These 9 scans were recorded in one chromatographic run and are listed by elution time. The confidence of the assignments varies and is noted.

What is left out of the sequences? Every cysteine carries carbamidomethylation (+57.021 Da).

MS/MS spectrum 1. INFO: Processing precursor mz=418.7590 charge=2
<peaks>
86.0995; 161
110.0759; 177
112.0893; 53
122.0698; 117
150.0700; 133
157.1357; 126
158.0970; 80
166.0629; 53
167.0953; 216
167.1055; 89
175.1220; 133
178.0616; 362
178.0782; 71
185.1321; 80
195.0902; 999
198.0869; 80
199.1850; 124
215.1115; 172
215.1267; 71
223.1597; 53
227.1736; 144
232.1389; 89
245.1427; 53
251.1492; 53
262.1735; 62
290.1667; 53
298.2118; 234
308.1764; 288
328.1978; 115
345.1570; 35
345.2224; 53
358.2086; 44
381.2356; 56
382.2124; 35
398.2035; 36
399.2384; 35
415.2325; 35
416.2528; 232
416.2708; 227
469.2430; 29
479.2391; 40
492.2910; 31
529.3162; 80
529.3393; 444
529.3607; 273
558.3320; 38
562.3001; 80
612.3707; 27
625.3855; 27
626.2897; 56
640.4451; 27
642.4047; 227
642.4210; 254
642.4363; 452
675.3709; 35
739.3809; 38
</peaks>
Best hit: GHIIAIGR (very strong)
Molecular formula: C37H65N13O9
Precursor mass error: +0.7 ppm
Matched peaks: b2 (195.0902), y6 (642.4363), y5 (529.3393), b3 (308.1764), int. IIA (298.2118), a2 (167.0953), y2-NH3 (215.1115), y1 (175.1220), y3-NH3 (328.1978), y2 (232.1389), int. HI (251.1492), b3-H2O (290.1667), y3 (345.2224), y4-NH3 (399.2384), b5 (492.2910)

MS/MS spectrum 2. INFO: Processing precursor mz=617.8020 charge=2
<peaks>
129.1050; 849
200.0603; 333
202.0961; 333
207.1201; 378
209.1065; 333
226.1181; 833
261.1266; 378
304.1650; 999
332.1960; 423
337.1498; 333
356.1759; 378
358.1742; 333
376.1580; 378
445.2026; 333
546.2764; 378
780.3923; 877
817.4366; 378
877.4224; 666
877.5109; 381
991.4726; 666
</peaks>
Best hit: DKNPYALEER (strong)
Molecular formula: C53H83N15O19
Precursor mass error: -7.7 ppm
Matched peaks: y2 (304.1650), y6 (780.3923), b2-H2O (226.1181), y8 (991.4726), b3 (358.1742)

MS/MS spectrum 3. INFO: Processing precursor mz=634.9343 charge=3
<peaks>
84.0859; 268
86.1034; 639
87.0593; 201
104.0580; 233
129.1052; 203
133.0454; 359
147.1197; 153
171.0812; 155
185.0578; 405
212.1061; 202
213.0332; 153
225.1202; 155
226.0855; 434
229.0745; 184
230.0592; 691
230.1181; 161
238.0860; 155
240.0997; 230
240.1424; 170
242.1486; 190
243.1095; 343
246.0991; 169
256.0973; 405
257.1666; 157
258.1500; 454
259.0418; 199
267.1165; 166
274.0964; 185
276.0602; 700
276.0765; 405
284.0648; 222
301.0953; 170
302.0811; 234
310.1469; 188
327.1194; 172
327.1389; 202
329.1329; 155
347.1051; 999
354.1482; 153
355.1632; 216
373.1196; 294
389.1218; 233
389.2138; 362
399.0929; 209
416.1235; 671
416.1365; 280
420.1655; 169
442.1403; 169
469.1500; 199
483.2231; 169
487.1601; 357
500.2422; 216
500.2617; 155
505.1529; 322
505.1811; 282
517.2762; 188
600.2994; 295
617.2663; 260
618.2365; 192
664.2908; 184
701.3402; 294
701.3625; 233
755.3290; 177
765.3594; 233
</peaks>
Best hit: CDASAISSTNMTM[Oxidation]QNQK (moderate) / CDASAISSTNM[Oxidation]TMQNQK (very weak)
The peaks do not settle the modification site.
Matched peaks for the first candidate: b3 (347.1051), b2 (276.0602), b4-H2O (416.1235), y2-NH3 (258.1500), y3 (389.2138), a1 (133.0454), b5-H2O (487.1601), b5 (505.1811), y6-CH4SO (701.3625), y6 (765.3594), y4-NH3 (500.2422), y4 (517.2762)

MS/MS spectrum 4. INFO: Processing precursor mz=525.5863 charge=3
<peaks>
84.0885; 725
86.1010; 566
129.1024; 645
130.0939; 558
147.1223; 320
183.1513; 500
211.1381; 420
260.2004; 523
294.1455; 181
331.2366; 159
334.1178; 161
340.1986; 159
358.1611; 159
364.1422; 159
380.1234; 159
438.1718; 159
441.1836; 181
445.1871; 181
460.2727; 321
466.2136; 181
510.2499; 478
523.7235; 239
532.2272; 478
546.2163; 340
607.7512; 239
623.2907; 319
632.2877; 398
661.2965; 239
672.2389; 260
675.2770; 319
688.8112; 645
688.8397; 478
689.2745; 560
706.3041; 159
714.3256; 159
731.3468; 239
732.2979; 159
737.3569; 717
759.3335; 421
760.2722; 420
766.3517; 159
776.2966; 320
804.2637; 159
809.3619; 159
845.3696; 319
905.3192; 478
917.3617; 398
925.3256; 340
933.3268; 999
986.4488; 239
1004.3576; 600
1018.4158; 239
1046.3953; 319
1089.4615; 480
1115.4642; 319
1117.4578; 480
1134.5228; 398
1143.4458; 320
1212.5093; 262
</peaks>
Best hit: TPLEDNRCEEALK (very strong)
Molecular formula: C64H107N19O25S
Precursor mass error: -2.3 ppm
Matched peaks: y12 2+ (737.3569), y1-H2O (129.1024), y2 (260.2004), y8 2+ (510.2499), y11 2+ (688.8397), y10 2+ (632.2877), y9 (1134.5228), y4 (460.2727), y10-H2O 2+ (623.2907), b9 (1115.4642), y6-H2O (731.3468), b8 (986.4488), y3 (331.2366), int. LED (358.1611), b12-NH3 2+ (706.3041)

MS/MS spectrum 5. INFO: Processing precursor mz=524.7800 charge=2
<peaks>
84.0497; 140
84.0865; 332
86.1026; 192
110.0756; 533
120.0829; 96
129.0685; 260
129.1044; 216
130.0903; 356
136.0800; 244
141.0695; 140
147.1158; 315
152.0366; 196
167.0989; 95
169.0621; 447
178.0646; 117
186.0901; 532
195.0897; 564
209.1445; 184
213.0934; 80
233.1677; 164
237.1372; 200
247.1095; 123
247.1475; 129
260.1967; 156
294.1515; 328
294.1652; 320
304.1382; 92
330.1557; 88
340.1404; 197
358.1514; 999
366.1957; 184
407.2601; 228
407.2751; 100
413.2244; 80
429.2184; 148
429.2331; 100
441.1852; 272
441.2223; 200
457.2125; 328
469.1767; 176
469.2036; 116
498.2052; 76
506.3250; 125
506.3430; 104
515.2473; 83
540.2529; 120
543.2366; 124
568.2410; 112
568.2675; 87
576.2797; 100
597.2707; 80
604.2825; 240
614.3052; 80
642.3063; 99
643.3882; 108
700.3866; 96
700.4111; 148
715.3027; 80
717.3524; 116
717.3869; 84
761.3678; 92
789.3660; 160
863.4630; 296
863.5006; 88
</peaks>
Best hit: GQYGHVFIK (very strong)
Molecular formula: C50H73N13O12
Precursor mass error: -4.5 ppm
Protein's organism: Helicobacter pylori
Matched peaks: int. YGH (358.1514), b2 (186.0901), b2-NH3 (169.0621), y7 (863.4630), y3 (407.2601), int. GHVF (441.2223), b7 (789.3660), y2 (260.1967), y6 (700.4111), y4 (506.3250), b5 (543.2366), y5 (643.3882), b6 (642.3063), imm. F (120.0829), a7 (761.3678), a6 (614.3052)

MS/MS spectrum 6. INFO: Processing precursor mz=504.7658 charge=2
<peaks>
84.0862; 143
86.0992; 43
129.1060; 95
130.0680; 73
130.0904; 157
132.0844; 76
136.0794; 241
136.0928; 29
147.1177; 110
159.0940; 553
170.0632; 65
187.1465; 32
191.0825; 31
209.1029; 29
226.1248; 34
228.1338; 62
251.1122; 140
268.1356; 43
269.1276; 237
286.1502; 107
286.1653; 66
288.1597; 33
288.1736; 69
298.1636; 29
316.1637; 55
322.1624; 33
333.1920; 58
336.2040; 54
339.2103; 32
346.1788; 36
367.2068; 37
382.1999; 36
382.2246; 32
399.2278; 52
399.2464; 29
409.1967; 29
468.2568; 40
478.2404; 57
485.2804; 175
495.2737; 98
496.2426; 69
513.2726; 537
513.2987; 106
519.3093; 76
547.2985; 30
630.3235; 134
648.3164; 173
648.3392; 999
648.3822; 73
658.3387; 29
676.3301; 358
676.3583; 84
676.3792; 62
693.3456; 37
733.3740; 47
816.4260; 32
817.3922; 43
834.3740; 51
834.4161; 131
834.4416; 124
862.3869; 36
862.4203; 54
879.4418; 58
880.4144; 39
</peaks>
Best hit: ERLNYWK (moderate)
Matched peaks: a5 (648.3392), imm. W (159.0940), b4 (513.2726), b5 (676.3301), b2-NH3 (269.1276), a4 (485.2804), a6 (834.4161), b2 (286.1502), b4-H2O (495.2737), b4-NH3 (496.2426), y2 (333.1920), y3-H2O (478.2404), y2-NH3 (316.1637), b6 (862.4203), b3 (399.2278), imm. L/I (86.0992), b2-H2O (268.1356), b3-NH3 (382.1999), int. RLNY (547.2985), b5-H2O (658.3387)

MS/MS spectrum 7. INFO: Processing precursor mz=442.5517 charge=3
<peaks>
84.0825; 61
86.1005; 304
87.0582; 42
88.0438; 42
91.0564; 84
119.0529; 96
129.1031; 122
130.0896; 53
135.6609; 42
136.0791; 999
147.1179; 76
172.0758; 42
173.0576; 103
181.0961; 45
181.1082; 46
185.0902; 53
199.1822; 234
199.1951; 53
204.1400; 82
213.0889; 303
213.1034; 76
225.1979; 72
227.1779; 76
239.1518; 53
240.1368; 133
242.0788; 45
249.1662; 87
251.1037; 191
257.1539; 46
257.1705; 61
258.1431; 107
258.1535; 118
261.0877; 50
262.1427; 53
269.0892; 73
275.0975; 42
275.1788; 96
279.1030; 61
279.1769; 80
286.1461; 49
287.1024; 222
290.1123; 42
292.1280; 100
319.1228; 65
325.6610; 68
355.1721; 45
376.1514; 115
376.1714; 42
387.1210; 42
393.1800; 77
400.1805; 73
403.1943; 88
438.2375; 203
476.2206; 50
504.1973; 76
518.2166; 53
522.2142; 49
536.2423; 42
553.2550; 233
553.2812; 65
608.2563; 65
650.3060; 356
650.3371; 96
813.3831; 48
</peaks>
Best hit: LIDGNYPDYQK (very strong)
Molecular formula: C60H88N14O20
Precursor mass error: +2.5 ppm
Protein's organism: Helicobacter pylori
Matched peaks: y5 (650.3060), a2 (199.1822), y4 (553.2550), y3 (438.2375), y1-H2O (129.1031), int. YPD (376.1514), y2-NH3 (258.1431), b2 (227.1779), y5 2+ (325.6610), imm. K-NH3 (84.0825), y6 (813.3831), y4-NH3 (536.2423)

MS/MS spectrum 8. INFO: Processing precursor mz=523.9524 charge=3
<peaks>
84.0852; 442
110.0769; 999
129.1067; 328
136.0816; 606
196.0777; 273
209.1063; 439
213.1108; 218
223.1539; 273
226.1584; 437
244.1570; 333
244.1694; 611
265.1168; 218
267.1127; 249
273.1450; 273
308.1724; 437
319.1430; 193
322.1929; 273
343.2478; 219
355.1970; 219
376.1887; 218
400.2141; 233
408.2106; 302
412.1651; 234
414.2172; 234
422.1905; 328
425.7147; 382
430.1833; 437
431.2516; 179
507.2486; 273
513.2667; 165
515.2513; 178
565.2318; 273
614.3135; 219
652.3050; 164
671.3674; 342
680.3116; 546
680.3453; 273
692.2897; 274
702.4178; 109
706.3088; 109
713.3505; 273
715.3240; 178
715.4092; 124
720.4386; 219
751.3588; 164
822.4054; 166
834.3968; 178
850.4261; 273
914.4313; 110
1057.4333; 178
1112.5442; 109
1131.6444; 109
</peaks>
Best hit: VAHIYEHYVLTPK (very strong)
Molecular formula: C75H112N18O19
Precursor mass error: +0.2 ppm
Protein's organism: Helicobacter pylori
Matched peaks: y2 (244.1694), b3 (308.1724), b7 2+ (425.7147), b8 2+ (507.2486), b6 (713.3505), b7 (850.4261), y6 (720.4386), y6-H2O (702.4178), b9 (1112.5442)

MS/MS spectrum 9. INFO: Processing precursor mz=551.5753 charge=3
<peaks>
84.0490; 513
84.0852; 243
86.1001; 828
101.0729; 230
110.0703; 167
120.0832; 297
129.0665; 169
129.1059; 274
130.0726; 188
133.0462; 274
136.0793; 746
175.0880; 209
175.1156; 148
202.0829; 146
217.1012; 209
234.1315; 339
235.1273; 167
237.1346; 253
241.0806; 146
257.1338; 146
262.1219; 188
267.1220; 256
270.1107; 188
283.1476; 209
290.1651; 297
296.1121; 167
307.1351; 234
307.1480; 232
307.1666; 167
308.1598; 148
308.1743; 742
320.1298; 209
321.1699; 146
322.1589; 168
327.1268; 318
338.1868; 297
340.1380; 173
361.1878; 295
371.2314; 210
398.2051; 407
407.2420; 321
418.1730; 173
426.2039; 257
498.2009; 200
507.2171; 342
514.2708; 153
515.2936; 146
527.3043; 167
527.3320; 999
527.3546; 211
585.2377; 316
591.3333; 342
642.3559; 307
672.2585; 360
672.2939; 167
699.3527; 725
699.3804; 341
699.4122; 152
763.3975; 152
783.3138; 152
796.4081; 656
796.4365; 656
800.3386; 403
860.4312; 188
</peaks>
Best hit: NFVSNYQQSSCYR (strong)
Molecular formula: C70H101N21O24S
Precursor mass error: -0.5 ppm
Protein's organism: Helicobacter pylori
Matched peaks: y6 (800.3386), y4 (585.2377), y2 (338.1868), imm. F (120.0832), b3 (361.1878), b2 (262.1219), y6-NH3 (783.3138), y1 (175.1156)

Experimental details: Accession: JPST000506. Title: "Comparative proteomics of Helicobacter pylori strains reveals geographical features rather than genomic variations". The sample: organism: Helicobacter pylori. Digest: trypsin.